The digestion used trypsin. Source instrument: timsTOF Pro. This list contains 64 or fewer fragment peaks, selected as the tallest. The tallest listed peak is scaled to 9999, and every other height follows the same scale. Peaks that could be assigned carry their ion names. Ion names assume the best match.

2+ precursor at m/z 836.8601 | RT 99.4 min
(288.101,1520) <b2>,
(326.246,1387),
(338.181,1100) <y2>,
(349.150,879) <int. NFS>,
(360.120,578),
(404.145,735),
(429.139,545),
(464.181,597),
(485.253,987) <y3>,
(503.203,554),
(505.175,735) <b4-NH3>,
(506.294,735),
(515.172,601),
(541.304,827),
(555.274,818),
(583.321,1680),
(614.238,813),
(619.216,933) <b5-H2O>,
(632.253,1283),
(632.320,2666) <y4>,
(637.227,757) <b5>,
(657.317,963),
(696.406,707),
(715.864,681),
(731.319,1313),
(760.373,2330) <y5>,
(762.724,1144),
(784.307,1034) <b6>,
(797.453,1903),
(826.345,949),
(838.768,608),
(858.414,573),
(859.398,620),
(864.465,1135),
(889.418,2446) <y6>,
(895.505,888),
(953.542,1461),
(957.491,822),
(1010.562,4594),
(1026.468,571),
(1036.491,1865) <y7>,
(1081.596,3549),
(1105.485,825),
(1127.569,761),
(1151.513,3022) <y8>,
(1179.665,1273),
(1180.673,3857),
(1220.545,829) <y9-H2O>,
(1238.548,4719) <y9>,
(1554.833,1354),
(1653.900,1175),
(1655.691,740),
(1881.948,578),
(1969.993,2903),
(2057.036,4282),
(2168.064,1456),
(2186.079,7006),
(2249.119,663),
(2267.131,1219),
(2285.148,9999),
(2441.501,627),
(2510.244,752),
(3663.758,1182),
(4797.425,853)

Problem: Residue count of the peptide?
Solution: Length: 12 residues.

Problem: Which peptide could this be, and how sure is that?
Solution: (+42.01)-MNFSDFEQFFYR
Posterior probability: 99%

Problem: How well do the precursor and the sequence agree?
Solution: Calc. m/z 836.8587, error +1.7 ppm.

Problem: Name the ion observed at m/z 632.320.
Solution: The peak at m/z 632.320 is the ion y4, which here means the last 4 residues (FFYR), charge 1+.